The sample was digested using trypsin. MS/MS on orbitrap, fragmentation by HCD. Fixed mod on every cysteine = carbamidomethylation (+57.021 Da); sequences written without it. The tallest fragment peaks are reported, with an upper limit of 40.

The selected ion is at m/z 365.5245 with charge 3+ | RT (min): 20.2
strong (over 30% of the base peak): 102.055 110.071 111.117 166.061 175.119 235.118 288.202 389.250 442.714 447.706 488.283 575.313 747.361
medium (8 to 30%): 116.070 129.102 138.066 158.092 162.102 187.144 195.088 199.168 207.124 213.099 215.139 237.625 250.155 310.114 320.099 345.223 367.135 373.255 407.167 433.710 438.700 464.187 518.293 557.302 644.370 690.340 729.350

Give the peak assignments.
175.119 -> y1 +R, 288.202 -> y2 +I, 389.250 -> y3 +T, 518.293 -> y4 +E, 575.313 -> y5 +G, 690.340 -> y6 +N[+0.9840], 747.361 -> y7 +G, 442.714 -> y8++ +H, 158.092 -> y1-NH3, 557.302 -> y5-H2O, 729.350 -> y7-H2O, 433.710 -> y8-H2O++, 187.144 -> internal TI-CO, 195.088 -> internal HG, 207.124 -> internal PH-CO, 215.139 -> internal TI, 235.118 -> internal PH, 310.114 -> internal HGN[+0.9840], 367.135 -> internal HGN[+0.9840]G, 407.167 -> internal PHGN[+0.9840], 464.187 -> internal PHGN[+0.9840]G, 102.055 -> E immonium, 110.071 -> H immonium

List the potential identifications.
1) LPHGN[+0.9840]GETIR, confident, 99%